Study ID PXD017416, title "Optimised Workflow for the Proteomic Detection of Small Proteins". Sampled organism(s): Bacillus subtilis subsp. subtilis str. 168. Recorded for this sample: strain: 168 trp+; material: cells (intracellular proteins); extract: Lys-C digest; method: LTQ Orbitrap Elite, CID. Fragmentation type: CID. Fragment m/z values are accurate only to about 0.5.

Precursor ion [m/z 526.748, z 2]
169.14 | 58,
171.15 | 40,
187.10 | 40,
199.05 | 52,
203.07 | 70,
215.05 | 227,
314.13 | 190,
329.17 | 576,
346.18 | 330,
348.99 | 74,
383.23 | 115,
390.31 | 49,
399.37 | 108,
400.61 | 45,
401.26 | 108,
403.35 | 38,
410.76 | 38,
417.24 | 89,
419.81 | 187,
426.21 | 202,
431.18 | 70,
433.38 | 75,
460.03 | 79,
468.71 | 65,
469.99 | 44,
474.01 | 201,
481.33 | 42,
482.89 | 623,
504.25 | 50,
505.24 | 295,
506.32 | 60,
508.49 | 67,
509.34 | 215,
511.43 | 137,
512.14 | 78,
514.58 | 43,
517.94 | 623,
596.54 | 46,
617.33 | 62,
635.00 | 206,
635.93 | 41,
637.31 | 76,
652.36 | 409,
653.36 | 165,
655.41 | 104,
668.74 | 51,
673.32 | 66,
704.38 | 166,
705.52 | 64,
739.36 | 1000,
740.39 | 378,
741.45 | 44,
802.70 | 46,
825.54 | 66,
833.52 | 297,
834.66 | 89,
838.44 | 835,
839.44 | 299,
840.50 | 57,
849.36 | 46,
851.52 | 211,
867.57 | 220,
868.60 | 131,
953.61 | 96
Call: VDVSFDAD[Carbamidomethyl]K
Estimated confidence: 0.45
Also possible: VDVSFDADK[Carbamidomethyl], probability 0.20; VDVSFD[Carbamidomethyl]ADK, probability 0.10
Fragment matches, taking the likeliest candidate:
| m/z | ion |
|---|---|
| 390.31 | y3 |
| 505.24 | y4 |
| 652.36 | y5 |
| 739.36 | y6 |
| 838.44 | y7 |
| 419.81 | y7++ |
| 215.05 | b2 |
| 314.13 | b3 |
| 401.26 | b4 |
| 383.23 | b4-H2O |
| 187.10 | a2 |
| 517.94 | precursor-H2O++ |
| 506.32 | y4 M+1 |
| 653.36 | y5 M+1 |
| 740.39 | y6 M+1 |
| 839.44 | y7 M+1 |